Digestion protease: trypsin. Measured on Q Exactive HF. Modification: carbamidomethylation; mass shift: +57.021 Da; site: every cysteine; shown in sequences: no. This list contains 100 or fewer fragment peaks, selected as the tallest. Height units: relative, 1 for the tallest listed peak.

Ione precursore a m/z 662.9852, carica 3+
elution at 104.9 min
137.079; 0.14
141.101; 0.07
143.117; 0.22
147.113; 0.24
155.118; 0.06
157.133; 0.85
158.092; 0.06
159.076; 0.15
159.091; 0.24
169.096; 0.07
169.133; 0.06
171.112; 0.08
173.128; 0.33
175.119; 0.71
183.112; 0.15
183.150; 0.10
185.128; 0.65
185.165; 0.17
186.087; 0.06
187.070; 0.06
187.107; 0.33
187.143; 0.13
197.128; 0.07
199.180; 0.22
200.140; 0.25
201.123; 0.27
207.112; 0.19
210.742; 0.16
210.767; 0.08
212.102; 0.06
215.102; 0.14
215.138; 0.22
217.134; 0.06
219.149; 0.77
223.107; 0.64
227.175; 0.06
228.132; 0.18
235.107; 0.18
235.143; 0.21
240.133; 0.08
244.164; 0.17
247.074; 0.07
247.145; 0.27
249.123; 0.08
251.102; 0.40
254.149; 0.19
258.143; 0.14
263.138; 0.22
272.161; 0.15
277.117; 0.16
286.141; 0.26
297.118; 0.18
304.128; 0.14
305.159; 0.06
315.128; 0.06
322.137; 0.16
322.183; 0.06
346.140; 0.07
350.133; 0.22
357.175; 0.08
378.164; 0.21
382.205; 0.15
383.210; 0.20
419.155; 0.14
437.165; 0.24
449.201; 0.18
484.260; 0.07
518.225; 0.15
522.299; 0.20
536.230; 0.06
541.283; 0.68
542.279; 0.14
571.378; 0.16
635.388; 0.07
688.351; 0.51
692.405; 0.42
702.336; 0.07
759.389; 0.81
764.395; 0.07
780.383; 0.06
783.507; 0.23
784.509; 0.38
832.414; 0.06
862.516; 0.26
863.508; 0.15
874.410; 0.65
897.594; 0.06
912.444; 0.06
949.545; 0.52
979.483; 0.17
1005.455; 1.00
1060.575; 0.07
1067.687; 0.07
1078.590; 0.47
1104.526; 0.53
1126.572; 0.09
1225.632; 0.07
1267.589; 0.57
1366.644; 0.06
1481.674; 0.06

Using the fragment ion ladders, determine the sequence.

The uncharged mass of the precursor at m/z 662.9852 (3+) is 1985.934 Da.

y ions in order from the C-terminus, measured from water plus a proton (19.018):
y1 175.119: +156.101 = R
y3 383.210: +208.091 = perhaps A + H (order unknown)
y4 484.260: +101.050 = T
y5 541.283: +57.023 = G
y6 688.351: +147.068 = F
y7 759.389: +71.038 = A
y8 874.410: +115.021 = D
y9 1005.455: +131.045 = M
y10 1104.526: +99.071 = V
y11 1267.589: +163.063 = Y
y12 1366.644: +99.055 = V
y13 1481.674: +115.030 = D
Final y -> MH+: 505.27 = a gap (residues unknown)

b series from the N-terminal end, starting value H+ (1.007):
b2 185.128: +184.121 = perhaps A + L/I (order unknown)
b3 272.161: +87.033 = S

The complement of y 1481.674 lies 234.11 from b 272.161: perhaps A + Y, or F + S, or H + P (order unknown)

That gives {184.121}S{234.11}DVYVMDAFGT{208.091}R; these steps do not settle the rest.

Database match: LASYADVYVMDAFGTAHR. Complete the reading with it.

LA accounts for the 184.121 gap (calc. 184.121).
YA accounts for the 234.11 gap (calc. 234.100).
AH accounts for the 208.091 gap (calc. 208.096).
Its calculated mass is 1985.931 Da, and the precursor gives 1985.934.

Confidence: secure
Matched peaks:
a2: 157.133
y1-NH3: 158.092
y1: 175.119
b2: 185.128
a3: 244.164
b3-H2O: 254.149
b3: 272.161
internal ADV: 286.141
internal ASY-H2O: 304.128
internal ASY: 322.137
internal VMD: 346.140
internal YAD: 350.133
internal DVY: 378.164
y3: 383.210
internal SYAD: 437.165
internal YADV: 449.201
y4: 484.260
y5: 541.283
y6: 688.351
b7-H2O: 702.336
y7: 759.389
y8: 874.410
y9: 1005.455
y10: 1104.526
y11: 1267.589
y12: 1366.644
y13: 1481.674